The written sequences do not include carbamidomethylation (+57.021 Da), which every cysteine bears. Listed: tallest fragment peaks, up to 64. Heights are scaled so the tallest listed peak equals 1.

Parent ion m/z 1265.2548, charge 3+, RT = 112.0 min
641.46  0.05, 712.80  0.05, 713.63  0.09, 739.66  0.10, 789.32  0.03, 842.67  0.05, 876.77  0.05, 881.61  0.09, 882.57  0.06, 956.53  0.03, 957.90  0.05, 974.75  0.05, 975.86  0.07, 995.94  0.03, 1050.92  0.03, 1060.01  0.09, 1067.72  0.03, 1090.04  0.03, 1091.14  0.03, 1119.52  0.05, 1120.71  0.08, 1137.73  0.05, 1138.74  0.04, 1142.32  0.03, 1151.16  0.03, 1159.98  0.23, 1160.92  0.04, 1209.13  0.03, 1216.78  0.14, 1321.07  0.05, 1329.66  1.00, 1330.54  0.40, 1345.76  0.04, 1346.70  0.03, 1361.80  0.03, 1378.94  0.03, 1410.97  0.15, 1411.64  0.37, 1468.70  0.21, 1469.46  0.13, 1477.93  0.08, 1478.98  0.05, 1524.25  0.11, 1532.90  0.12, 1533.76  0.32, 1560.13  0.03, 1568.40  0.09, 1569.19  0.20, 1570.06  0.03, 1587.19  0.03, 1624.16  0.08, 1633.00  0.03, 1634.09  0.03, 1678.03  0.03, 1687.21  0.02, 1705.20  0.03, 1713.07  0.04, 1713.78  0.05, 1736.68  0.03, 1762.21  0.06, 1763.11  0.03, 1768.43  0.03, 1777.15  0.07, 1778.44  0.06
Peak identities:
739.66,y6
876.77,y7
975.86,y8
1378.94,y11
1477.93,y12
789.32,y13²⁺
1705.20,y14
1762.21,y15
881.61,y15²⁺
1060.01,y18²⁺
1159.98,y20²⁺
1468.70,y25²⁺
1532.90,y26²⁺
1568.40,y27²⁺
1777.15,y30²⁺
974.75,b8
1137.73,b9
1361.80,y11-NH3
641.46,b5-H2O
713.63,b6-NH3
842.67,b7-NH3
1120.71,b9-NH3
1345.76,b11-H2O
1478.98,y12 13C
1763.11,y15 13C
Peptide: QIECQAEDYPEISIEQVGQVVQCDVHYGLVCK
ID confidence: 99%
PTMs: only the fixed ones
Elemental formula: C162H253N43O56S3
Mass error: -0.2 ppm
Matched intensity: 32%
Protein match: VWFD domain-containing protein (MUC5ACL, A0A8V0ZTK4)
Measured neutral mass: 3792.743 Da
Residues the ladder does not order: Q1-I2, E3-Q5, P10-I12, S13-I14, E15-V17, Q22-D24, Y27-K32

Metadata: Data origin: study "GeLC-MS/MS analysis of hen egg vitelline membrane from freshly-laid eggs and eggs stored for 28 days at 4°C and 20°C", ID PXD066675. Organism(s): Gallus gallus. Recorded for this sample: strain: Lohmann Tradition laying hens; material: egg vitelline membrane; time: 0 days (freshly laid); treatment: none (freshly laid). Proteins were proteolysed with trypsin. Which instrument? LTQ Orbitrap Velos. Expect fragment mass errors of up to 0.5 m/z.